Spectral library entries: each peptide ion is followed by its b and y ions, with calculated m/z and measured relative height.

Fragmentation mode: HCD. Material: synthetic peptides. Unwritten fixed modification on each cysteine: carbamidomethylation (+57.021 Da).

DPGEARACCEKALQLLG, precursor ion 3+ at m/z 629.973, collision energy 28
189.12 = 42 y2
213.09 = 12 b2
270.11 = 6 b3
302.21 = 3 y3
399.15 = 11 b4
429.18 = 1 b8++
470.19 = 4 b5
573.72 = 3 b10++
596.30 = 4 y10++
626.29 = 4 b6
637.77 = 2 b11++
673.28 = 8 b12++
697.33 = 3 b7
709.87 = 2 y12++
729.83 = 14 b13++
745.38 = 12 y13++
793.86 = 63 b14++
809.91 = 3 y14++
838.42 = 21 y15++
850.40 = 100 b15++
857.36 = 5 b8
1017.39 = 3 b9
1146.43 = 6 b10
1274.53 = 1 b11

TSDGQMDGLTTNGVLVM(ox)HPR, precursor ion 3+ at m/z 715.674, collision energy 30
175.12 = 8 y1
189.09 = 38 b2
272.17 = 46 y2
304.11 = 8 b3
361.14 = 5 b4
384.71 = 17 y6++
409.23 = 38 y3
434.25 = 5 y7++
462.76 = 5 y8++
489.19 = 17 b5
556.27 = 49 y4
570.30 = 17 y10++
620.23 = 6 b6
620.83 = 21 y11++
655.33 = 63 y5
705.88 = 44 y13++
763.39 = 52 y14++
768.42 = 100 y6
828.91 = 63 y15++
867.49 = 10 y7
921.45 = 25 y17++
924.51 = 33 y8
978.97 = 30 y18++
1022.48 = 6 y19++
1038.55 = 27 y9
1139.60 = 29 y10
1240.65 = 27 y11

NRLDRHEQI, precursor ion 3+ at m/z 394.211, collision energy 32
132.10 = 20 y1
136.08 = 1 b2++
260.16 = 2 y2
271.15 = 10 b2
328.19 = 62 b5++
384.24 = 3 b3
389.20 = 2 y3
396.71 = 90 b6++
461.24 = 100 b7++
499.26 = 46 b4
525.27 = 48 b8++
526.26 = 14 y4
655.36 = 33 b5

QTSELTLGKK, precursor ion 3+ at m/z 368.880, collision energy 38
147.11 = 54 y1
166.62 = 1 y3++
223.16 = 4 y4++
230.11 = 15 b2
273.68 = 3 y5++
275.21 = 29 y2
317.15 = 3 b3
332.23 = 100 y3
445.31 = 65 y4
446.19 = 8 b4
546.36 = 49 y5
559.27 = 2 b5
659.45 = 18 y6
788.49 = 4 y7
875.52 = 1 y8

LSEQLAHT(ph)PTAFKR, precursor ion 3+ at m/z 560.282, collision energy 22
175.12 = 9 y1
201.12 = 28 b2
360.21 = 35 y6++
450.72 = 6 y7++
458.22 = 9 b4
480.71 = 6 b8++
519.25 = 12 y8++
554.77 = 37 y9++
571.31 = 10 b5
611.31 = 26 y10++
675.34 = 13 y11++
719.42 = 15 y6
739.86 = 53 y12++
783.38 = 100 y13++
960.42 = 10 b8

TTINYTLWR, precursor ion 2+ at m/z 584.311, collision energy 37
175.12 = 12 y1
203.10 = 27 b2
361.20 = 11 y2
430.23 = 1 b4
575.33 = 34 y4
738.39 = 43 y5
852.44 = 100 y6
965.52 = 51 y7
1066.57 = 5 y8

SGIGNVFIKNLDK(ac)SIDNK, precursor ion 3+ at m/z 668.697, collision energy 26
145.06 = 2 b2
147.11 = 3 y1
258.14 = 12 b3
261.16 = 11 y2
315.17 = 3 b4
376.18 = 6 y3
489.27 = 3 y4
528.28 = 4 b6
576.30 = 9 y5
608.83 = 13 y10++
665.37 = 14 y11++
738.91 = 58 y12++
746.40 = 11 y6
788.43 = 24 b8
845.46 = 22 y14++
861.43 = 10 y7
873.97 = 100 y15++
930.51 = 15 y16++
959.03 = 3 y17++
1088.56 = 7 y9
1216.65 = 8 y10

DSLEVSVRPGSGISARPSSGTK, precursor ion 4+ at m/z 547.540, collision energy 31
147.11 = 6 y1
203.07 = 15 b2
248.16 = 1 y2
316.15 = 5 b3
445.19 = 5 b4
445.74 = 2 y9++
486.60 = 3 y15+++
502.28 = 1 y10++
519.62 = 6 y16+++
548.63 = 56 y17+++
576.30 = 4 y6
581.66 = 89 y18+++
624.67 = 100 y19+++
651.34 = 9 y14++
662.36 = 38 y20+++
691.37 = 2 y21+++
778.93 = 1 y16++
822.44 = 15 y17++
854.95 = 1 b17++
871.98 = 8 y18++
890.47 = 4 y9
936.50 = 2 y19++

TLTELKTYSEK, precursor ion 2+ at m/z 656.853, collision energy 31
147.11 = 30 y1
215.14 = 48 b2
276.16 = 6 y2
316.19 = 9 b3
363.19 = 14 y3
434.74 = 8 y7++
445.23 = 9 b4
499.26 = 2 y8++
526.25 = 12 y4
549.79 = 73 y9++
558.31 = 3 b5
606.33 = 22 y10++
627.30 = 32 y5
686.41 = 2 b6
755.39 = 40 y6
787.46 = 2 b7
868.48 = 44 y7
950.52 = 2 b8
997.52 = 31 y8
1037.55 = 2 b9
1098.57 = 100 y9
1166.59 = 5 b10

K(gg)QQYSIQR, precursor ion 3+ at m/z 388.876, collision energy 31
175.12 = 26 y1
186.11 = 3 b2++
208.63 = 2 y3++
303.18 = 54 y2
371.20 = 20 b2
416.26 = 49 y3
499.26 = 29 b3
503.29 = 100 y4
662.33 = 4 b4
666.36 = 42 y5
749.36 = 2 b5
794.42 = 12 y6
922.47 = 2 y7